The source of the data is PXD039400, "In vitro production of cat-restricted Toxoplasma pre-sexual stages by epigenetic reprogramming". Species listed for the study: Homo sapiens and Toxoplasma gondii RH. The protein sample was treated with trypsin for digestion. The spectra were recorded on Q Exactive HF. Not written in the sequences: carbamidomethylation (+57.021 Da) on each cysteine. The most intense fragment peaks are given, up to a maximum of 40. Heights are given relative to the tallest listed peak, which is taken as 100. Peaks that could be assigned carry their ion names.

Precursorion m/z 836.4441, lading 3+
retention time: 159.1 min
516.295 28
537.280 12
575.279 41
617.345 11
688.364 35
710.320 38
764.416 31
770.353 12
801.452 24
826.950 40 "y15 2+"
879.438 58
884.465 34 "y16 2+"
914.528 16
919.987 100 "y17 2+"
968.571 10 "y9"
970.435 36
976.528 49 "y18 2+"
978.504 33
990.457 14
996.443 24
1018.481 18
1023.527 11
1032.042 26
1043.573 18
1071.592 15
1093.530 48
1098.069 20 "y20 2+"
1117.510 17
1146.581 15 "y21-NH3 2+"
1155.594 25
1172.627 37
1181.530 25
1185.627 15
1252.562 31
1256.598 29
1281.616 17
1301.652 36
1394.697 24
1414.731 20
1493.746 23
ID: VVNDQLADANDVERPALELVAQK
Confidence: probable, 90%
Modifications: none
Formula: C107H179N31O38
Calculated monoisotopic mass: 2506.3027 Da
Matched intensity: 24%
Backbone bonds with an ion: 6 of 22
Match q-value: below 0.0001
Protein match: Phosphohistidine phosphatase (BN1205_053370, V4ZC85)
Order not shown by the fragments: V1-N3, D4-Q5, A9-R14, P15-K23
Looks chimeric with: VTYHPDGPEGQAYDVDFTPPFR (3+, m/z 836.72): y4 at 516.295 | y5 at 617.345 | y7 at 879.438 | y8 at 978.504 | b9 at 996.443 | y9 at 1093.530 | b12 at 1252.562 | y10 at 1256.598